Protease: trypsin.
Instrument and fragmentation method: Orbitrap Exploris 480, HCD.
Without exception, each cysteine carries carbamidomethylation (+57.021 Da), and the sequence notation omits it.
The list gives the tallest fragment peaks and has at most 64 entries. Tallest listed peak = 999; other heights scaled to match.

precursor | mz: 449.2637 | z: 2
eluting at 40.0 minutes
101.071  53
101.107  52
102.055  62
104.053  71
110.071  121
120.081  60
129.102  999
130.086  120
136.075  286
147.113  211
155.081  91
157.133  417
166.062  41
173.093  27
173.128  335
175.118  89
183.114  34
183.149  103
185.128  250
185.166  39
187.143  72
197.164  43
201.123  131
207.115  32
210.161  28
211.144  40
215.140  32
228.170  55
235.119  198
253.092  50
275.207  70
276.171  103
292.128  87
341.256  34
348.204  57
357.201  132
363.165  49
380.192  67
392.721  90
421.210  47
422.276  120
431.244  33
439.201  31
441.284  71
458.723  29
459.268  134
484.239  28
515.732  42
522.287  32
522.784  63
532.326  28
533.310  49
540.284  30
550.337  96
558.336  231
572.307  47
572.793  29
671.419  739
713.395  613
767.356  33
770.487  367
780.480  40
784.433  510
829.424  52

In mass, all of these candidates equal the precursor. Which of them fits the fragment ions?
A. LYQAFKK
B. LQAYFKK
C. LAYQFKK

Select C (LAYQFKK).

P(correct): 99%
Fragment assignments: y1-H2O (129.10); y5 (713.40); y6 (784.43); a2 (157.13); imm. Y (136.08); b2 (185.13); y1 (147.11); y5^2+ (357.20); y1-NH3 (130.09); y3 (422.28); y4 (550.34); y6^2+ (392.72); y2 (275.21); imm. F (120.08); imm. Q (101.07); imm. K (101.11); y4-NH3 (533.31); int(AYQ) (363.17); y4-H2O (532.33)
Probably co-isolated: KVLVGNIR (2+, m/z 449.79): y1 (175.12); b2 (228.17); b3 (341.26); y4 (459.27); y5 (558.34); y6 (671.42); y7 (770.49)